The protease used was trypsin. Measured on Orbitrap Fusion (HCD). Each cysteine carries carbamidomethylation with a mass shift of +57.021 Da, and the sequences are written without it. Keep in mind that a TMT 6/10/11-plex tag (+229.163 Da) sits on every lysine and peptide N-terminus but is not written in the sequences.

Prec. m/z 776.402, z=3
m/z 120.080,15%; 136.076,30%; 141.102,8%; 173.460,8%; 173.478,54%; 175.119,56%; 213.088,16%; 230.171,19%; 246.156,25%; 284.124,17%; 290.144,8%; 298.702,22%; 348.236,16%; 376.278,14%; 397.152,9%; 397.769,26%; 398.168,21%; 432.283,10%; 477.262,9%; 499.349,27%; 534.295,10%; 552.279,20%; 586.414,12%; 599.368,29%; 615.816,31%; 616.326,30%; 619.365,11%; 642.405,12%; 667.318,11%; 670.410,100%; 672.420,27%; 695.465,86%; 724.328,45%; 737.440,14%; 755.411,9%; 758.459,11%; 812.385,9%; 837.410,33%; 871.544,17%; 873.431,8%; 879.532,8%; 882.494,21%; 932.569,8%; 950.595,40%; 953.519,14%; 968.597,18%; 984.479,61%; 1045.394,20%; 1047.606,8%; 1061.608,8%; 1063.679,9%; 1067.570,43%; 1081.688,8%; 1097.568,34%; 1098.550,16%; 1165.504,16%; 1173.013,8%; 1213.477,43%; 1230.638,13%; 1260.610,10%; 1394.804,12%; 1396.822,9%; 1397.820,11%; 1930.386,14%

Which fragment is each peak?
120.080: imm(F) | 136.076: imm(Y) | 175.119: y1 | 230.171: whole tag | 284.124: internal-APD | 290.144: y2 | 398.168: internal-PDAN | 552.279: y4 | 599.368: b4 | 670.410: b5 | 724.328: y6 | 837.410: y7 | 882.494: b7 | 953.519: b8 | 984.479: y8 | 1067.570: b9 | 1097.568: y9 | 1230.638: b10 | 1260.610: y10

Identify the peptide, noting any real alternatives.
  IAGQAPDANYLFLGDYVDR (secure, 99%)

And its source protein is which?
Serine/threonine-protein phosphatase (CHLRE_09g391023v5, A0A2K3DE67), residues 75 to 93.

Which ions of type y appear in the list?
y1, y2, y4, y6, y7, y8, y9 and y10.